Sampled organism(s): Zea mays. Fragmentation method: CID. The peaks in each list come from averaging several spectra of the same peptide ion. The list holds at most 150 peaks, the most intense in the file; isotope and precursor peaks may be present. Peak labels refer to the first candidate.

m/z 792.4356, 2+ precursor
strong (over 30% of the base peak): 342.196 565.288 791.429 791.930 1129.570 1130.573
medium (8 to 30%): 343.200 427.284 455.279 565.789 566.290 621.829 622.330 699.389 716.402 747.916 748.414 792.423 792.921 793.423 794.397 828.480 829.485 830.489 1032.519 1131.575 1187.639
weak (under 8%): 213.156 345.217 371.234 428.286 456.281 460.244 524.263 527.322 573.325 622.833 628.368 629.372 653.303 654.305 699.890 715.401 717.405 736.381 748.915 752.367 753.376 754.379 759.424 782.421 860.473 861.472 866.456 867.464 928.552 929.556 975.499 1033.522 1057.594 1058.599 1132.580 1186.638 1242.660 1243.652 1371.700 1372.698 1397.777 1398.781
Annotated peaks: y3+ (345.22), y4+ (460.24), y5+ (573.33), y7+ (759.42), y8+ (860.47), y9+ (975.50), y10+ (1032.52), y11+ (1129.57), y11++ (565.29), y12+ (1242.66), y12++ (621.83), y13+ (1371.70), b2+ (213.16), b3+ (342.20), b4+ (455.28), a4+ (427.28), parent++ (792.42), b3+ iso1 (343.20), a4+ iso1 (428.29), b4+ iso1 (456.28), y11++ iso1 (565.79), y11++ iso2 (566.29), y12++ iso1 (622.33), y12++ iso2 (622.83), parent++ iso1 (792.92), parent++ iso2 (793.42), y8+ iso1 (861.47), y10+ iso1 (1033.52), y11+ iso1 (1130.57), y11+ iso2 (1131.58), y11+ iso3 (1132.58), y12+ iso1 (1243.65), y13+ iso1 (1372.70)
Assignment: VIEIPGDTSVIDAVR (secure)
Monoisotopic mass: 1582.8566 Da
Backbone bonds with an ion: 10 of 14